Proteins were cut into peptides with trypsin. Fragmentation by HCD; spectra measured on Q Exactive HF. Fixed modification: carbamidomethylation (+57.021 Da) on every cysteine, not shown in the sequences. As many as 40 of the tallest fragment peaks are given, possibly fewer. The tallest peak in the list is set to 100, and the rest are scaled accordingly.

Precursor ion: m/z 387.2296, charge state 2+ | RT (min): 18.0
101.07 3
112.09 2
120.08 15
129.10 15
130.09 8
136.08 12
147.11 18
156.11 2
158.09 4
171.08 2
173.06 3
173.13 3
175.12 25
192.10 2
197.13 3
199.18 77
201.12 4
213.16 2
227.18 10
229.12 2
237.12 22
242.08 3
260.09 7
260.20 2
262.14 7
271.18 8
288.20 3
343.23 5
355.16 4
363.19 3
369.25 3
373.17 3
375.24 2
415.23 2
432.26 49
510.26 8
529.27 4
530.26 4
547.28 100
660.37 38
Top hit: IIDGSIR - 99%
Chemical formula: C33H60N10O11
Theoretical neutral mass: 772.4443 Da
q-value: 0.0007
Measured neutral mass: 772.445 Da
Order not fixed by the main ion series: none
Explained peaks: [(175.12, "y(1)+"), (288.20, "y(2)+"), (375.24, "y(3)+"), (432.26, "y(4)+"), (547.28, "y(5)+"), (660.37, "y(6)+"), (227.18, "b(2)+"), (158.09, "y(1)-NH3+"), (271.18, "y(2)-NH3+"), (415.23, "y(4)-NH3+"), (529.27, "y(5)-H2O+"), (530.26, "y(5)-NH3+"), (199.18, "a(2)+"), (173.06, "int(DG)"), (173.13, "int(SI-CO)"), (201.12, "int(SI)"), (229.12, "int(ID)"), (242.08, "int(DGS-H2O)"), (260.09, "int(DGS)"), (373.17, "int(IDGS)"), (112.09, "immonium R-NH3")]